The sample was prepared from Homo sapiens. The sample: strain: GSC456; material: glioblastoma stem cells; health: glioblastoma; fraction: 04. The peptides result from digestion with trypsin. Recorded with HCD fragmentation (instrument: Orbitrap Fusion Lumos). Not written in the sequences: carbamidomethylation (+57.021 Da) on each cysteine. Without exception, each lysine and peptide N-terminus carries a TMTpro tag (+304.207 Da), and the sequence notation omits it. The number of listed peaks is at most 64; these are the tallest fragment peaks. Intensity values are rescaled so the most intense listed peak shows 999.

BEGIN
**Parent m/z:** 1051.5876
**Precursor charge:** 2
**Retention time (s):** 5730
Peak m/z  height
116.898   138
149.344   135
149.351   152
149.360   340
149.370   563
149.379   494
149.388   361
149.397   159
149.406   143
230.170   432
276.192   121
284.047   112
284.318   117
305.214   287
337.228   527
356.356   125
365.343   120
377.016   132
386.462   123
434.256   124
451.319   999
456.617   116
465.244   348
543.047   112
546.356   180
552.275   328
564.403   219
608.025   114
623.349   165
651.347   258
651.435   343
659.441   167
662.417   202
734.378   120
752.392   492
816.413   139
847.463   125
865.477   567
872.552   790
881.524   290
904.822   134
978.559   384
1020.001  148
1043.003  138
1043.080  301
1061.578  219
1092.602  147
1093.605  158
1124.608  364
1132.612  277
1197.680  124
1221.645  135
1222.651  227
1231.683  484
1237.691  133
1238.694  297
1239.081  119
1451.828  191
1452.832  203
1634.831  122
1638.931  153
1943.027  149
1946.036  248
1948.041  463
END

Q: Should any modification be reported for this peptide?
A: No, none to report.

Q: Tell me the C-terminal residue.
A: K = lysine.

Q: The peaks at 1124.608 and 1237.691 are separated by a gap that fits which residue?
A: That is a gap of 113.083, so it matches leucine or isoleucine (L/I) (residue mass 113.084).

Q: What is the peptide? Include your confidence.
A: CSVTLLNETESLK, 99%

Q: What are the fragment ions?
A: 451.319 [y(1)] | 564.403 [y(2)] | 651.435 [y(3)] | 881.524 [y(5)] | 1124.608 [y(7)] | 1237.691 [y(8)] | 1451.828 [y(10)] | 465.244 [b(1)] | 552.275 [b(2)] | 651.347 [b(3)] | 752.392 [b(4)] | 865.477 [b(5)] | 978.559 [b(6)] | 1092.602 [b(7)] | 1221.645 [b(8)] | 734.378 [b(4)-H2O] | 847.463 [b(5)-H2O] | 1634.831 [b(12)-NH3] | 623.349 [a(3)] | 1043.080 [p-NH3²⁺] | 305.214 [tag ion] | 1093.605 [b(7) isotope] | 1452.832 [y(10) isotope]

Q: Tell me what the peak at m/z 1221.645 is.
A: Peak m/z 1221.645 -> b(8): the first 8 residues (CSVTLLNE), charge 1+.